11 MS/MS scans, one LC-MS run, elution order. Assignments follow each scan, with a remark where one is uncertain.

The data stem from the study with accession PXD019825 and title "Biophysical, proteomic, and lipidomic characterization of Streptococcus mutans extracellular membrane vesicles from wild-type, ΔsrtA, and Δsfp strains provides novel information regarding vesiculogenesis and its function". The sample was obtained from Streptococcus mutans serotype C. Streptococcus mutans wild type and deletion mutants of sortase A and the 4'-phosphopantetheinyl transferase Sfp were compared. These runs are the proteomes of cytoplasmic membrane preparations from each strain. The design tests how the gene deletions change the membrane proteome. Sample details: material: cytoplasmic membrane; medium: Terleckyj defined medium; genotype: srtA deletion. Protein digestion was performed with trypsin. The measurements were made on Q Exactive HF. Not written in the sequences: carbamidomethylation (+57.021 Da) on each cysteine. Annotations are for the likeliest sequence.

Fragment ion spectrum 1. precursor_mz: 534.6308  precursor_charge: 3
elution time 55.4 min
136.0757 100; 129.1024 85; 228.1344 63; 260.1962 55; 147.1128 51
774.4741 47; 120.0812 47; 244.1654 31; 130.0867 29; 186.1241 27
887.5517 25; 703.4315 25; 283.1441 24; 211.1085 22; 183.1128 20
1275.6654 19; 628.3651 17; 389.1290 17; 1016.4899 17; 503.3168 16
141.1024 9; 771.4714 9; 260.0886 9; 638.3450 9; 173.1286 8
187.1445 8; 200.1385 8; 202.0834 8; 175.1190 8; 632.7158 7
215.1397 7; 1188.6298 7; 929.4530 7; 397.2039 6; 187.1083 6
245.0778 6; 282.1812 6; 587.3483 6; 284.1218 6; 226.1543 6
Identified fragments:
147.1128 → y1 +K
260.1962 → y2 +I
503.3168 → y4 +KN(+0.98)
703.4315 → y6 +TV
774.4741 → y7 +A
887.5517 → y8 +L
1188.6298 → y11 +GDE
1275.6654 → y12 +S
638.3450 → y12++
228.1344 → b2 +LN
129.1024 → y1-H2O
130.0867 → y1-NH3
211.1085 → b2-NH3
397.2039 → b4-NH3
200.1385 → a2
187.1083 → int. VS
245.0778 → int. DE
260.0886 → int. SGD
389.1290 → int. SGDE
Candidates: {"LNVSGDELATVKN(+0.98)IK": "high, 99%"}
Mods: deamidation on N13; Chemical formula: C69H120N18O25

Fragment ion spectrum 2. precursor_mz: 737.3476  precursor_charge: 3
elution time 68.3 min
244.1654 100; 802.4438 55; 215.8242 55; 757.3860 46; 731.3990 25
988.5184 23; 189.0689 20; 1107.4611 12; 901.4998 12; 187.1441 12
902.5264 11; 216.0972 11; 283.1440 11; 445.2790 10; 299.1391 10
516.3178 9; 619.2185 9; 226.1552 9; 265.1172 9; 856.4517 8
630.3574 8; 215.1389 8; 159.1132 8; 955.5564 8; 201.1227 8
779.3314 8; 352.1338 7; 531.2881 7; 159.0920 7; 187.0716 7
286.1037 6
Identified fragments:
244.1654 → y2 +PK
955.5564 → y9
189.0689 → b2 +MG
352.1338 → b3 +Y
226.1552 → y2-H2O
Candidates: {"MGYTNTYYEMGKAENVIPK as its M+1 isotope": "low, 55%"}

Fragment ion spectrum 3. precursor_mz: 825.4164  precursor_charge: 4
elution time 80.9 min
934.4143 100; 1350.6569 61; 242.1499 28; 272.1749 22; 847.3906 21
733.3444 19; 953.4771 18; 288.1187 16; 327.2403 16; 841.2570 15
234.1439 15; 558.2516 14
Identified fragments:
234.1439 → y2 +SK
733.3444 → y7
847.3906 → y8 +N
934.4143 → y9 +S
242.1499 → b3 +LAG
Candidates: {"LAGLGVAMANAPQAVKNEADIETVSNNDNGVSK as its M+1 isotope": "low, 55%"}

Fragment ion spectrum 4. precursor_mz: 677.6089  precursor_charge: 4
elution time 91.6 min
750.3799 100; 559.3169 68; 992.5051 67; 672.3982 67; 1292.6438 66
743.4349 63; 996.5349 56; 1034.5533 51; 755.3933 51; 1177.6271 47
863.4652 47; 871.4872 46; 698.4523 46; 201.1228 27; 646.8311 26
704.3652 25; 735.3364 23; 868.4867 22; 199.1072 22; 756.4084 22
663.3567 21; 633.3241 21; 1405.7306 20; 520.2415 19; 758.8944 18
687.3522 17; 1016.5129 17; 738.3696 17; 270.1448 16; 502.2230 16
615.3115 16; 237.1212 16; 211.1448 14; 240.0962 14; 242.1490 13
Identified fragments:
663.3567 → y5
750.3799 → y6 +S
863.4652 → y7 +L
992.5051 → y8 +E
1177.6271 → y10 +GK
1292.6438 → y11 +N(+0.98)
646.8311 → y11++
1405.7306 → y12 +L
704.3652 → b7
758.8944 → y13-NH3++
270.1448 → int. PTA
Candidates: {"ALPTAYSIASAQQLN(+0.98)GKELSFNNIR": "fairly high, 90%"}
Mods: deamidation on N15; Chemical formula: C119H191N33O39

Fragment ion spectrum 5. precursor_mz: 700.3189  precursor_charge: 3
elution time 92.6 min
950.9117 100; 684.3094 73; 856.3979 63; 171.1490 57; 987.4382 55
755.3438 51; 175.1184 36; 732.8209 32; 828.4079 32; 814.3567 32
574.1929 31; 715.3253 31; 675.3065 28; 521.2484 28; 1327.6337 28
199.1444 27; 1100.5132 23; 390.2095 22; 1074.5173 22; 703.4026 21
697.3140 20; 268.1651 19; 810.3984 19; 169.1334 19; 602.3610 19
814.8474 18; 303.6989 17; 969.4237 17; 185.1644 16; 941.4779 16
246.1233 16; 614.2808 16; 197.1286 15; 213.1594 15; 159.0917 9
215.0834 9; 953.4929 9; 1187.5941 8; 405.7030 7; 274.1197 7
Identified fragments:
175.1184 → y1 +R
602.3610 → y5
703.4026 → y6 +T
953.4929 → y8 +SY
675.3065 → y11++ +NE(+21.98)M
732.8209 → y12++ +D
814.3567 → y13++ +Y
950.9117 → y15++ +SW
199.1444 → b2 +VV
268.1651 → b3-H2O
171.1490 → a2
159.0917 → Imm-W
Candidates: {"VVSWYDNEMSYTSQLVR + a sodium ion in place of a proton (+21.982 Da) (site open)": "fairly high, 90%"}

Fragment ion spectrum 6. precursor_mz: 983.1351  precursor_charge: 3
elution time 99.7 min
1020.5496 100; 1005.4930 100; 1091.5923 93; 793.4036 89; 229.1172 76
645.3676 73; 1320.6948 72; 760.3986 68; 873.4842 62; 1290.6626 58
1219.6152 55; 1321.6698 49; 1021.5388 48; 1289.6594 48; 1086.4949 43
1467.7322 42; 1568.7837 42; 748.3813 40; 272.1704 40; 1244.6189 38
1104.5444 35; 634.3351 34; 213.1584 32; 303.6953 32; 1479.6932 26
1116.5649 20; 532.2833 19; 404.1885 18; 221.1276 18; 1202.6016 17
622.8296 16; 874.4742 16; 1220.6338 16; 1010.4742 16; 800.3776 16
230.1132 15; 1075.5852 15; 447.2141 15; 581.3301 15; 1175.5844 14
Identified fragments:
404.1885 → y3 +NDR
532.2833 → y4 +K
645.3676 → y5 +L
760.3986 → y6 +D
873.4842 → y7 +I
1020.5496 → y8 +F
1091.5923 → y9 +A
1220.6338 → y10 +Q(+0.98)
1321.6698 → y11 +T
229.1172 → b2 +DI
800.3776 → b7
1086.4949 → b10 +ASQ
1202.6016 → y10-H2O
Candidates: {"DIVKDNDASQYETFTQ(+0.98)AFIDLKNDR": "low, 60%", "DIVKDNDASQYETFTQAFIDLKNDR as its M+1 isotope": "very low, 25%", "DIVKDNDASQ(+0.98)YETFTQAFIDLKNDR": "very low, 5%"}

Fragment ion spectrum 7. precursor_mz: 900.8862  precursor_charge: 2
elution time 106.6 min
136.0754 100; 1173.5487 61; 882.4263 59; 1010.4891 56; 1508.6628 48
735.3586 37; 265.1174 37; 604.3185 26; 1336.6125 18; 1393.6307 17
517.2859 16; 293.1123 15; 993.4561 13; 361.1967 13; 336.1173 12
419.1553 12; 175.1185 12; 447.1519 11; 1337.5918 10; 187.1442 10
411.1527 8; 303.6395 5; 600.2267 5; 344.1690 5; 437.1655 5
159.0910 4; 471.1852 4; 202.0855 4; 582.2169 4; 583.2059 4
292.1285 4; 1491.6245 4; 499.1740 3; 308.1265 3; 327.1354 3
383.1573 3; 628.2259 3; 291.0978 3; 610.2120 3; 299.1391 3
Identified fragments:
175.1185 → y1 +R
361.1967 → y2 +W
517.2859 → y4 +GV
604.3185 → y5 +S
735.3586 → y6 +M
882.4263 → y7 +F
1010.4891 → y8 +Q
1173.5487 → y9 +Y
1336.6125 → y10 +Y
1393.6307 → y11 +G
1508.6628 → y12 +N(+0.98)
293.1123 → b2 +YE
628.2259 → b5 +N(+0.98)GY
344.1690 → y2-NH3
993.4561 → y8-NH3
1491.6245 → y12-NH3
447.1519 → b4-H2O
610.2120 → b5-H2O
265.1174 → a2
600.2267 → a5
292.1285 → int. YQ
299.1391 → int. YY-CO
327.1354 → int. YY
336.1173 → int. N(+0.98)GY
136.0754 → Imm-Y
159.0910 → Imm-W
Candidates: {"YEN(+0.98)GYYQFMSGVWR": "high, 99%"}
Mods: deamidation on N3; Chemical formula: C84H109N19O24S

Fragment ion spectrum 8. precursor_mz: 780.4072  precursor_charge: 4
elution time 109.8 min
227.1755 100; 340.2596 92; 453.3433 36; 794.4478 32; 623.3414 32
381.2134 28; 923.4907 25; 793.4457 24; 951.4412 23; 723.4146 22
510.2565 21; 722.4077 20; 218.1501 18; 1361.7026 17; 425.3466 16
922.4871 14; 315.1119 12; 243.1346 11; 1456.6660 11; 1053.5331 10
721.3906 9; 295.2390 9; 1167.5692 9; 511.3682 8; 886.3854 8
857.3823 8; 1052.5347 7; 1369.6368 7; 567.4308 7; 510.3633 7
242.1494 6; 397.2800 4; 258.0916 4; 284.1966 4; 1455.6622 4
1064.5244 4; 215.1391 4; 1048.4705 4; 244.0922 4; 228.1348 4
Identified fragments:
721.3906 → y6
951.4412 → y8 +N(+0.98)D
1064.5244 → y9 +I
1361.7026 → y12 +PSL
227.1755 → b2 +II
1048.4705 → b9
Candidates: {"IIMSNLCSEILQVQKPSLIN(+0.98)DAQEFVK": "low, 55%"}

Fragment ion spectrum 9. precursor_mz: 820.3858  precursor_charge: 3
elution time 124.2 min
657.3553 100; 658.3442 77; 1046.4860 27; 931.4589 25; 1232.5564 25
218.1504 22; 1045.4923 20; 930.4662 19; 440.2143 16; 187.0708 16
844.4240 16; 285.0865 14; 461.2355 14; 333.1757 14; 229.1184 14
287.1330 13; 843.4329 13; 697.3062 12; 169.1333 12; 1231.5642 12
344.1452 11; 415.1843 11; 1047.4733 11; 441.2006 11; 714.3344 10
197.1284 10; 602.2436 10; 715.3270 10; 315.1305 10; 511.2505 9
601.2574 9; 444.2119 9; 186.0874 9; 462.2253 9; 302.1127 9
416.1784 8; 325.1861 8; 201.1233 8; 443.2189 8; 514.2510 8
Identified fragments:
218.1504 → y2 +AK
333.1757 → y3 +D
461.2355 → y4 +Q
657.3553 → y6 +PV
843.4329 → y7 +W
930.4662 → y8 +S
1045.4923 → y9 +D
1231.5642 → y10 +W
187.0708 → b2 +DA
315.1305 → b3 +Q
416.1784 → b4 +T
601.2574 → b6 +GQ
714.3344 → b7 +I
201.1233 → y2-NH3
443.2189 → y4-H2O
444.2119 → y4-NH3
514.2510 → y9-H2O++
697.3062 → b7-NH3
287.1330 → a3
169.1333 → int. PV-CO
186.0874 → int. GQ
197.1284 → int. PV
229.1184 → int. DL
302.1127 → int. WD
325.1861 → int. PVQ
344.1452 → int. DLD
415.1843 → int. ADLD
440.2143 → int. PVQD
511.2505 → int. PVQDA
Candidates: {"DAQTGQIADLDVWDSWPVQDAK as its M+1 isotope": "medium, 70%", "DAQTGQ(+0.98)IADLDVWDSWPVQDAK": "very low, 15%"}

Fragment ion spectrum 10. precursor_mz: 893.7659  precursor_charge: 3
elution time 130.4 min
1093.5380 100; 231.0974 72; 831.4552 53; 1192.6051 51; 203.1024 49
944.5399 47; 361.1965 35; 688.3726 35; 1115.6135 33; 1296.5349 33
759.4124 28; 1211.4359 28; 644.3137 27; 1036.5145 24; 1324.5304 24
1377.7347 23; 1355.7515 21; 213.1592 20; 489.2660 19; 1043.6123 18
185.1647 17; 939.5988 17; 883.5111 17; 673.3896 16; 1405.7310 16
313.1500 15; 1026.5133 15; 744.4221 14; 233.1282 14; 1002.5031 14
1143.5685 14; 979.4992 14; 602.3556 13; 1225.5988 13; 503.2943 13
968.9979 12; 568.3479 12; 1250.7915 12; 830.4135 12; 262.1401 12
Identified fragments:
262.1401 → y2 +DK
489.2660 → y4 +NL
602.3556 → y5 +L
673.3896 → y6 +A
744.4221 → y7 +A
831.4552 → y8 +S
944.5399 → y9 +L
1043.6123 → y10 +V
1355.7515 → y13 +PSQ
1026.5133 → y20++
1143.5685 → y22++ +SF
231.0974 → b2 +TE
1211.4359 → b11
1324.5304 → b12 +L
203.1024 → a2
1296.5349 → a12
185.1647 → int. VL-CO
213.1592 → int. VL
313.1500 → int. PSQ
Candidates: {"TEYSFDSGSTNLPSQVLSAALNLDK, carrying a sodium ion in place of a proton (+21.982 Da) at an undetermined site": "fairly high, 90%"}

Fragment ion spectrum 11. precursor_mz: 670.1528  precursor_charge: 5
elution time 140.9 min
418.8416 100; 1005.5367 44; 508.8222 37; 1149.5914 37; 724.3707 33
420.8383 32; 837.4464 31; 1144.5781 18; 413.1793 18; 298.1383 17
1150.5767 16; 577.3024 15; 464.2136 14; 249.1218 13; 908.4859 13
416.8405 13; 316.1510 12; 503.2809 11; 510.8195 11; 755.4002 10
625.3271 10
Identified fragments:
464.2136 → y4
577.3024 → y5 +L
724.3707 → y6 +F
837.4464 → y7 +L
908.4859 → y8 +A
1005.5367 → y9 +P
503.2809 → y9++
1149.5914 → y11 +GS
1144.5781 → b10
249.1218 → a2
298.1383 → int. VDT-H2O
316.1510 → int. VDT
625.3271 → int. PSNNLV
Candidates: {"EFIDAVKNNIPSNNLVDTVIGSPALFLEGMK as its M+1 isotope": "medium, 65%", "EFIDAVKNNIPSNN(+0.98)LVDTVIGSPALFLEGMK": "very low, 10%", "EFIDAVKNNIPSN(+0.98)NLVDTVIGSPALFLEGMK": "very low, 10%"}